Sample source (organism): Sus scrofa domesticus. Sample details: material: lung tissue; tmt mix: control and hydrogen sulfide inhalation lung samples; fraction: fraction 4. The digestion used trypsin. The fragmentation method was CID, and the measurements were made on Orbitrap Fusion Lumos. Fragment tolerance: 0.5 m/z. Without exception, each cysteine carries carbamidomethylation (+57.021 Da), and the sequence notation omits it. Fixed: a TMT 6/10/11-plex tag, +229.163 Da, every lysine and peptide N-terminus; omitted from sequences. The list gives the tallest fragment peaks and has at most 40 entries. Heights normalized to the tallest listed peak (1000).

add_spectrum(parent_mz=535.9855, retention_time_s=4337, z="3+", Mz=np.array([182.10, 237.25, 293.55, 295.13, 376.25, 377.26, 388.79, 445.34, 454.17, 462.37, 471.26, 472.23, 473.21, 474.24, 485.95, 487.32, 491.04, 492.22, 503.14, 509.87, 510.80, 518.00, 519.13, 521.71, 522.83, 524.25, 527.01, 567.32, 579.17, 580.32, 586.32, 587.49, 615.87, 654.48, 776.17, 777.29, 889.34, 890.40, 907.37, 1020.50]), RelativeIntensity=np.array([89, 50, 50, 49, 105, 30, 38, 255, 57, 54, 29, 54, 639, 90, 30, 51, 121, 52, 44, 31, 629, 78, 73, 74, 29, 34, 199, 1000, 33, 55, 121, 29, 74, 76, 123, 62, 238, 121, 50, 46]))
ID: AAFAADMILPK (prob. 99%)
Mods: only the fixed ones | Elemental formula: C69[13C]8H126N14[15N]2O18S | Calculated mass: 1604.9366 Da | Error: -1.2 ppm | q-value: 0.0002 | Protein match: Cathepsin B (CTSB, A1E295) | Residues: 72-82 | Taxon: Sus scrofa
Ion assignments: y2^2 237.25 | y1 376.25 | y1 13C 377.26 | b6^2 388.79 | b7-18^2 445.34 | b7^2 454.17 | y2 473.21 | y2 13C 474.24 | a3 491.04 | b8^2 510.80 | b9^2 567.32 | y3 586.32 | y3 13C 587.49 | b10^2 615.87 | b6 776.17 | b6 13C 777.29 | b7-18 889.34 | b7-18 13C 890.40 | b7 907.37 | b8 1020.50